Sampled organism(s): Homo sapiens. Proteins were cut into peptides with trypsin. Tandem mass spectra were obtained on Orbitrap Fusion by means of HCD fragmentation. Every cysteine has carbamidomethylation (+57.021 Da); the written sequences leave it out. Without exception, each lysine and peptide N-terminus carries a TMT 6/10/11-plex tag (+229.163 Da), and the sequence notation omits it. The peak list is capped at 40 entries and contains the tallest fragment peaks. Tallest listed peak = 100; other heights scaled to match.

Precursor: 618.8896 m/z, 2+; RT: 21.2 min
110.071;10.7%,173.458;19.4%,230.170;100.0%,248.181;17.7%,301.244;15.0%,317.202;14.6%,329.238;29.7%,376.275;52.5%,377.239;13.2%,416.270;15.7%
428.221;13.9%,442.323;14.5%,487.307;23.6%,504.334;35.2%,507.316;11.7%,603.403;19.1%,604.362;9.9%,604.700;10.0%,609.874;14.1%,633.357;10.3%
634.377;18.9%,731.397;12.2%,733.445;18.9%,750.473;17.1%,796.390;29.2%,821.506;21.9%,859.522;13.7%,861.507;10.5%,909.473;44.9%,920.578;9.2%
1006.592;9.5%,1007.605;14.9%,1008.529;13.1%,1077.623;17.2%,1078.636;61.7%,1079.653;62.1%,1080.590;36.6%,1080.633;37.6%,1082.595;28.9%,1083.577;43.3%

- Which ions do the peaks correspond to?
  whole tag 230.17 | b1 317.20 | y1 376.28 | b2 416.27 | b3 487.31 | y2 504.33 | y3 603.40 | b4 634.38 | b5 733.45 | y4 750.47 | y5 821.51 | b6 861.51 | y6 920.58

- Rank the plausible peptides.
  SVAFVQK, 99%

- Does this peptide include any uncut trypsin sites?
  None.

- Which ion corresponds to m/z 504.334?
  At m/z 504.334 the ion is y2, which denotes the last 2 residues (QK), charge 1+.

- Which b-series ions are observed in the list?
  b1, b2, b3, b4, b5 and b6.